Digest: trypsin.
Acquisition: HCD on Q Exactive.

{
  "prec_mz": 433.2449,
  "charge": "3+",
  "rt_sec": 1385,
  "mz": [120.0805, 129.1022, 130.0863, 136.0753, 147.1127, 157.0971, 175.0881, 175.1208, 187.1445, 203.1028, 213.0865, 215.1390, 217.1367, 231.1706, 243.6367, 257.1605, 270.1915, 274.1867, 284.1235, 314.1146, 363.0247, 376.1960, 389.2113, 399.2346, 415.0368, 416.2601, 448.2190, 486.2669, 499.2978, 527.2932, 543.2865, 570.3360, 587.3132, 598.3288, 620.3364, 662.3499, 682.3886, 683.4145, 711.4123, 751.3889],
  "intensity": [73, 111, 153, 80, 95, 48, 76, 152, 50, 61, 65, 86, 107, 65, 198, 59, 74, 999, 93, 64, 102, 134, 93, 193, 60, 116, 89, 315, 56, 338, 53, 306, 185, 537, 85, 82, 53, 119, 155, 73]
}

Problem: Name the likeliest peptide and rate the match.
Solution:
- RLEQALTPDVR 99%

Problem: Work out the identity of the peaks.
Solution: 274.19 y(2); 598.33 b(5); 527.29 b(4); 486.27 y(4); 570.34 a(5); 243.64 y(4)^2; 399.23 b(3); 587.31 y(5); 711.41 b(6); 175.12 y(1); 683.41 a(6); 389.21 y(3); 215.14 int LT; 270.19 b(2); 213.09 int PD; 257.16 y(2)-NH3; 499.30 a(4); 682.39 y(6)-H2O; 187.14 int LT-CO

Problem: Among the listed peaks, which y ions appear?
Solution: y1, y2, y3, y4 and y5.

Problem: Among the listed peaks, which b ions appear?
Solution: b2, b3, b4, b5 and b6.

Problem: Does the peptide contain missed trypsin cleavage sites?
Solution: Count: 1. Location: after R1.